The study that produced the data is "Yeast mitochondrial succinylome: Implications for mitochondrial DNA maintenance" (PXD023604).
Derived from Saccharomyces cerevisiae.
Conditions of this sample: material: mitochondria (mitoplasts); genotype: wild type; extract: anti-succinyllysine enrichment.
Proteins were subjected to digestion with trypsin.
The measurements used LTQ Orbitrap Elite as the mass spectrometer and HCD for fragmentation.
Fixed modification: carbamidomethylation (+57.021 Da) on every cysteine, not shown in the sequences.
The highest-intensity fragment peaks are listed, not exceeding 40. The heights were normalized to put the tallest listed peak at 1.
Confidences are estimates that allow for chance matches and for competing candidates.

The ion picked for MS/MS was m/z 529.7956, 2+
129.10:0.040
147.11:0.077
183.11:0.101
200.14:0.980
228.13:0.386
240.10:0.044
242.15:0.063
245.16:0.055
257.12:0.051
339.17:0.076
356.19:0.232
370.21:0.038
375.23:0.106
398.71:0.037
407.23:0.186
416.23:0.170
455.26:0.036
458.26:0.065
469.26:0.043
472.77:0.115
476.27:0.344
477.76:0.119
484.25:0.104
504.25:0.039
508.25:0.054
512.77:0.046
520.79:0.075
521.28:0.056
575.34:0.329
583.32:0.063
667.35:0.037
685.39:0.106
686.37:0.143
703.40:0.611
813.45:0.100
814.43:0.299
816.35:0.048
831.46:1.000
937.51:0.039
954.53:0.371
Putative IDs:
1. NLQQVTK[Succinyl]K: 0.98
Modified residues: succinylation on K7 | Molecular formula: C45H79N13O16 | Calculated monoisotopic mass: 1057.5768 Da | Error: -0.1 ppm | Explained intensity: 84% | Backbone bonds with an ion: 7 of 7 | Species: Saccharomyces cerevisiae | Stretches of unproven order: none
Annotation: 147.11 is y1, 375.23 is y2, 476.27 is y3, 575.34 is y4, 703.40 is y5, 831.46 is y6, 416.23 is y6 2+, 472.77 is y7 2+, 228.13 is b2, 356.19 is b3, 484.25 is b4, 583.32 is b5, 129.10 is y1-H2O, 458.26 is y3-H2O, 685.39 is y5-H2O, 686.37 is y5-NH3, 813.45 is y6-H2O, 814.43 is y6-NH3, 407.23 is y6-H2O 2+, 339.17 is b3-NH3, 200.14 is a2, 520.79 is p-H2O 2+, 521.28 is p-NH3 2+, 242.15 is LQ internal, 257.12 is QQ internal, 370.21 is LQQ internal